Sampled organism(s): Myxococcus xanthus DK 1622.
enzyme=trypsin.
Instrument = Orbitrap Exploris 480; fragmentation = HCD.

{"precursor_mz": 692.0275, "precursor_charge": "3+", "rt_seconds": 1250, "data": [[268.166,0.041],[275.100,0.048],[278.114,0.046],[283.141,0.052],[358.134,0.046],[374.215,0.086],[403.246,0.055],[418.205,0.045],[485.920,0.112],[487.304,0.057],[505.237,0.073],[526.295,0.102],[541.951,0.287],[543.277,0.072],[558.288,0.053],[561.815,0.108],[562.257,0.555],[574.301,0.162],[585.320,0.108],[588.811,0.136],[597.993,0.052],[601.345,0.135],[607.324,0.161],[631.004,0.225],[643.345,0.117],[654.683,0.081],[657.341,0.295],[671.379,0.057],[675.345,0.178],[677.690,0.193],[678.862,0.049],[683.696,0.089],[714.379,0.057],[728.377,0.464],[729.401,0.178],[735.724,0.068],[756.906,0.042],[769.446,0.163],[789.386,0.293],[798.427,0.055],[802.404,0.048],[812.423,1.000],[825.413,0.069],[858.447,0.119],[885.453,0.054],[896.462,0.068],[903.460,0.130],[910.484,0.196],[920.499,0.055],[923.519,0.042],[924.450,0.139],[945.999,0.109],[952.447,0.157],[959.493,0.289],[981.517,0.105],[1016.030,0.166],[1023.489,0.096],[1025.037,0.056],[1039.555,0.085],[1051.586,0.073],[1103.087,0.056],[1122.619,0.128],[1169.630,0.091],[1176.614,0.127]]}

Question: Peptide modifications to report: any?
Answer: No, there is none to report.

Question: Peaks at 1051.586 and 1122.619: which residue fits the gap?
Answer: The step is 71.033; alanine (A) has residue mass 71.037 and matches it.

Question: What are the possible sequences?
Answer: LLLDKGEPGQAYNIGSGEGR, probability 0.90

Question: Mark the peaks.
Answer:
PGQ internal 283.14
y4 418.21
y5 505.24
b10++ 526.30
b11++ 561.82
y6 562.26
b12++ 643.35
y7-H2O 657.34
y7 675.35
b14++ 756.91
b7 769.45
y8 789.39
b9 923.52
y18++ 924.45
y9 952.45
y10 1023.49
b10 1051.59
b11 1122.62

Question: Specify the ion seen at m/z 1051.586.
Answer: Assignment for m/z 1051.586: b10, i.e. the first 10 residues (LLLDKGEPGQ), charge 1+.

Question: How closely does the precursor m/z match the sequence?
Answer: A theoretical m/z of 692.0236 puts the error at +5.6 ppm.